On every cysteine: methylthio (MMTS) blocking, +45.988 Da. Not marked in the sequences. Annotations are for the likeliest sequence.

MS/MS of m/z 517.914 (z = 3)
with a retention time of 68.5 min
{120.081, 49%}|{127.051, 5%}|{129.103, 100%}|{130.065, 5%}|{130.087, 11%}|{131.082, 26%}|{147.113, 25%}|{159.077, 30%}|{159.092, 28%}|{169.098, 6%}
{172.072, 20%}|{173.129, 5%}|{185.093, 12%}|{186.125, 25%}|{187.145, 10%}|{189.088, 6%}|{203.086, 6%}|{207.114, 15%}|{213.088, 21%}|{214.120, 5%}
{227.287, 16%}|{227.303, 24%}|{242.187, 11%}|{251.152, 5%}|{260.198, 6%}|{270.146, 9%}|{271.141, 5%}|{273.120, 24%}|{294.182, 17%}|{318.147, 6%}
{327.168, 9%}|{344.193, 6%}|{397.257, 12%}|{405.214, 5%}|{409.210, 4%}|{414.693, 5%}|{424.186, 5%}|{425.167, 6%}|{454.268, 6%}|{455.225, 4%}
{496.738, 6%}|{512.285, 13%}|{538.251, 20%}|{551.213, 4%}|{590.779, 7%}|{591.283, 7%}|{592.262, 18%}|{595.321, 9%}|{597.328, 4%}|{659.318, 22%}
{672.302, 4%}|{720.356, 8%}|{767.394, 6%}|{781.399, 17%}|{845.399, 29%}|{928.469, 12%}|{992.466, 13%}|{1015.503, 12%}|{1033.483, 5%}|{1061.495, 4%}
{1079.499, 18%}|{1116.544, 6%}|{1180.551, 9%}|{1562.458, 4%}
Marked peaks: immonium F at 120.081, y(1)-H2O at 129.103, y(1)-NH3 at 130.087, a(2) at 131.082, y(1) at 147.113, b(2) at 159.077, immonium W at 159.092, int(GN) at 172.072, int(NV-CO) at 186.125, int(TS) at 189.088, int(NV) at 214.120, y(2)-H2O at 242.187, int(HI) at 251.152, y(2) at 260.198, int(GNV) at 271.141, b(3) at 273.120, y(3) at 397.257, y(6)-NH3++ at 414.693, b(5)-H2O at 455.225, y(7)++ at 496.738, y(4) at 512.285, y(9)++ at 590.779, y(9)++ iso1 at 591.283, y(5)-CH4SO at 595.321, y(5) at 659.318, y(6)-CH4SO at 781.399, y(6) at 845.399, y(7)-CH4SO at 928.469, y(7) at 992.466, y(8)-CH4SO at 1015.503, y(8)-H2O at 1061.495, y(8) at 1079.499, y(9)-CH4SO at 1116.544, y(9) at 1180.551
Rank 1: TGNVTSFWM(+15.99)DHIK
Estimated confidence: firm
Modified residues: oxidation on M9
Chemical formula: C69H102N18O21S
Cleavages seen: 11 of 12
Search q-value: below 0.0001
Measured neutral mass: 1550.720 Da
Residues the ladder does not order: T1-G2

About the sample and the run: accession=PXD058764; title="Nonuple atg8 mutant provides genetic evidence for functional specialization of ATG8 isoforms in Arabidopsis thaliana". In terms of species, the sample is from Arabidopsis thaliana. Sample details: strain: Col-0; material: seedlings, 7-day-old; extract: streptavidin pull-down of biotinylated proteins, on-bead trypsin digest. Proteins were subjected to digestion with trypsin. Tandem mass spectra were obtained on Orbitrap Exploris 480 by means of HCD fragmentation.